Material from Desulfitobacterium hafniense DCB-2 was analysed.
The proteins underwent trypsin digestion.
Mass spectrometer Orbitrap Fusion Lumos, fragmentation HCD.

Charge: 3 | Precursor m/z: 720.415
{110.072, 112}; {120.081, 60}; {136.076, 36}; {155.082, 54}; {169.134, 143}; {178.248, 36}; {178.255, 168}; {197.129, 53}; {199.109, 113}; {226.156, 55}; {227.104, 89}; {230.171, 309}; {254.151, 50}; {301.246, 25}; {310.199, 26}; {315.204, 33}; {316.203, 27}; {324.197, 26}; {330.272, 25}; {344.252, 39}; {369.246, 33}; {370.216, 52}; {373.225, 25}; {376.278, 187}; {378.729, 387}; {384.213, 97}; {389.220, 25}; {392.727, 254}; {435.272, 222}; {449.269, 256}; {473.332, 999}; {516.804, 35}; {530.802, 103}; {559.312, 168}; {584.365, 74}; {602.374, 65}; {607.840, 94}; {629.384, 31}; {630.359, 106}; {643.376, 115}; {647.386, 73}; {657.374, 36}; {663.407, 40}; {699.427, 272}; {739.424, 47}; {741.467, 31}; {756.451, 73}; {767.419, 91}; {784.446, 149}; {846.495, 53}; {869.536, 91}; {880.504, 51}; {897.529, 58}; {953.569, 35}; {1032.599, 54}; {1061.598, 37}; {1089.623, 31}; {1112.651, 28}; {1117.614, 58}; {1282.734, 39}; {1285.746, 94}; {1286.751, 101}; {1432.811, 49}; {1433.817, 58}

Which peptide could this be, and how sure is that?
1) (tmt)-RFNHLYGPVFPEPK(tmt): 99%

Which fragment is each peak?
| m/z | ion |
|---|---|
| 110.072 | H immonium |
| 120.081 | F immonium |
| 136.076 | Y immonium |
| 155.082 | internal GP |
| 169.134 | internal PV-CO |
| 197.129 | internal PV |
| 199.109 | internal PE-CO |
| 227.104 | internal PE |
| 230.171 | tag ion |
| 254.151 | internal GPV |
| 324.197 | b3++ |
| 376.278 | y1 |
| 384.213 | b4-NH3++ |
| 392.727 | b4++ |
| 449.269 | b5++ |
| 473.332 | y2 |
| 530.802 | b6++ |
| 559.312 | b7++ |
| 584.365 | y3-H2O |
| 602.374 | y3 |
| 607.840 | b8++ |
| 630.359 | b3-NH3 |
| 647.386 | b3 |
| 657.374 | b9++ |
| 699.427 | y4 |
| 756.451 | a4 |
| 767.419 | b4-NH3 |
| 784.446 | b4 |
| 846.495 | y5 |
| 869.536 | a5 |
| 880.504 | b5-NH3 |
| 897.529 | b5 |
| 1089.623 | a7 |
| 1117.614 | b7 |

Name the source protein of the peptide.
Tryptophan--tRNA ligase (Dhaf_3426, B8FPL2), residues 167 to 180.

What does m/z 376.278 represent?
The ion y1 gives the peak at m/z 376.278; it corresponds to the last residue (K), charge 1+.

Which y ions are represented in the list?
y1, y2, y3, y4 and y5.

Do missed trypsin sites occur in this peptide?
missed=1; after R1.